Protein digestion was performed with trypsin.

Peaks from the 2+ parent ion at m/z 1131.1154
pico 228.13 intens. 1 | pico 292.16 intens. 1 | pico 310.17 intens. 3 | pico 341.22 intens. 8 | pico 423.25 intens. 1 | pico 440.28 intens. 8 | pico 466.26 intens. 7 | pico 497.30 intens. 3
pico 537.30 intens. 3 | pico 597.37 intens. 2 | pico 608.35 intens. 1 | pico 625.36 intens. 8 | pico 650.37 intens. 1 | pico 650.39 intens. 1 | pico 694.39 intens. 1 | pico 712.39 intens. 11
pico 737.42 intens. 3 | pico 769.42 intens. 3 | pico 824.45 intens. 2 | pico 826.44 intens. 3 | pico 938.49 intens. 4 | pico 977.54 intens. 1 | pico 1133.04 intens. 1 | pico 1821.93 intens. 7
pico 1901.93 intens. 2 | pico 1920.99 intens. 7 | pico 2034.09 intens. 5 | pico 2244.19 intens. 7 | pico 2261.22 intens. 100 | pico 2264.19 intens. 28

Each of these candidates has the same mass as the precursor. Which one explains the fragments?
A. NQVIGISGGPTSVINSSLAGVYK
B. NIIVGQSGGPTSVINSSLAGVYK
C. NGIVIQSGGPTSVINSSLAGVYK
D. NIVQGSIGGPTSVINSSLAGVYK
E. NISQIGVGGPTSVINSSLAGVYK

Best fit: B

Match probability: 90%
Marked peaks:
228.13	b_2
292.16	y_2-18
310.17	y_2
341.22	b_3
440.28	b_4
466.26	y_4
497.30	b_5
537.30	y_5
597.37	a_6
625.36	b_6
650.39	y_6
694.39	b_7-18
712.39	b_7
737.42	y_7
769.42	b_8
824.45	y_8
826.44	b_9
938.49	y_9
1821.93	y_19
1920.99	y_20
2034.09	y_21